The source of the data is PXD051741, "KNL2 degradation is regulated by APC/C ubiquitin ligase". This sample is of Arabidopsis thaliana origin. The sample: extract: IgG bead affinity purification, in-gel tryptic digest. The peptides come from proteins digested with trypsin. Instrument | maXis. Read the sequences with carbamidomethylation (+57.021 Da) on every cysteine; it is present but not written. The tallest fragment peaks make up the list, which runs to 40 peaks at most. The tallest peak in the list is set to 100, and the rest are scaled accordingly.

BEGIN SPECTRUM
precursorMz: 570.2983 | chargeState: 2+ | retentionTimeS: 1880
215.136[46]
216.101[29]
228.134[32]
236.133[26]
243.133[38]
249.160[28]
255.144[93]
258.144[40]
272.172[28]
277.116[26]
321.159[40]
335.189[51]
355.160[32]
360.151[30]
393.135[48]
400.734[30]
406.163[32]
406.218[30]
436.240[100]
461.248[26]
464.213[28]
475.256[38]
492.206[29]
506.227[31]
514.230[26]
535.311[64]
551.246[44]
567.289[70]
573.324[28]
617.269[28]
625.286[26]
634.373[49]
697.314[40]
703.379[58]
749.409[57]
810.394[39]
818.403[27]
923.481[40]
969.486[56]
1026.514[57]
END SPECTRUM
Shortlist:
  LGGYDVVTTSK 0.99
Mods: none | Intensity explained: 30% | Cleavages seen: 8 of 10 | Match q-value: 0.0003 | Measured neutral mass: 1138.582 Da | Stretches of unproven order: T9-K11
Annotation: 335.189 [y3 +TSK], 436.240 [y4 +T], 535.311 [y5 +V], 634.373 [y6 +V], 749.409 [y7 +D], 969.486 [y9 +GY], 1026.514 [y10 +G], 228.134 [b3 +LGG], 506.227 [b5 +YD]